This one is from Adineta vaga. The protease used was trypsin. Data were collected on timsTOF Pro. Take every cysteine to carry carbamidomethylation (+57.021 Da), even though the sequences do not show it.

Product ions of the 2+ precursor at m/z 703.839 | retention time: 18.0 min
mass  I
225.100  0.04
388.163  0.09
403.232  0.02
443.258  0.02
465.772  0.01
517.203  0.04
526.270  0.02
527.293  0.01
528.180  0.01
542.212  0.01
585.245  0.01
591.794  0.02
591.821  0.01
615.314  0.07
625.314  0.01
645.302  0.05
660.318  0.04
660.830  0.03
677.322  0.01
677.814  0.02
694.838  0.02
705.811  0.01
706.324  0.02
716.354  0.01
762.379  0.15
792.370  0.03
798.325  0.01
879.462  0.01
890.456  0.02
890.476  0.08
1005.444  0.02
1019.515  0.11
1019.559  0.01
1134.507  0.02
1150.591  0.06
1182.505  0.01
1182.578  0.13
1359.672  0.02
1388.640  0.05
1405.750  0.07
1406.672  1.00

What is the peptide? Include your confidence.
SHYEKFPDEVR, 99%

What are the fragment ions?
y3 (403.23), y5 (615.31), y6 (762.38), y7 (890.48), y8 (1019.52), y9 (1182.58), y9^2 (591.79), y10^2 (660.32), b2 (225.10), b3 (388.16), b4 (517.20), b5 (645.30), b6 (792.37), prec-H2O^2 (694.84), prec (1406.67)